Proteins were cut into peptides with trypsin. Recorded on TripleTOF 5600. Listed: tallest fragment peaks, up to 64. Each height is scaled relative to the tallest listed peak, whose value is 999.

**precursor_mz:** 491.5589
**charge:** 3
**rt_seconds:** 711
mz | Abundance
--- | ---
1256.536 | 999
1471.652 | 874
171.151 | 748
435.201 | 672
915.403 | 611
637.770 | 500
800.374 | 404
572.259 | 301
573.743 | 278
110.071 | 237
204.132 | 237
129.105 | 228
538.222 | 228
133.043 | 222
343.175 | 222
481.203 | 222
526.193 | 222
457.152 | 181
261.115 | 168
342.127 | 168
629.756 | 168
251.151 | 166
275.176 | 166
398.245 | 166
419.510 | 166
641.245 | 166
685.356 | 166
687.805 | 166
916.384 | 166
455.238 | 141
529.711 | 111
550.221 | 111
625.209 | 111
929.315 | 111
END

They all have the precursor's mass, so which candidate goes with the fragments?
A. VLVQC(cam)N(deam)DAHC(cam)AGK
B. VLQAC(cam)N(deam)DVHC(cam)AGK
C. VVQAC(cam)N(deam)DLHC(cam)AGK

C, that is, VVQAC(cam)N(deam)DLHC(cam)AGK.

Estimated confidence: 99%
Fragment matches: y11-H2O 1256.536 | a2 171.151 | y4 435.201 | y8 915.403 | y11++ 637.770 | y7 800.374 | y5 572.259 | y10++ 573.743 | H immonium 110.071 | y2 204.132 | y1-H2O 129.105 | y9++ 538.222 | C(cam) immonium 133.043 | y6++ 343.175 | internal N(deam)DLH 481.203 | internal LH 251.151 | y3 275.176 | b4 398.245 | y6 685.356 | y9-NH3++ 529.711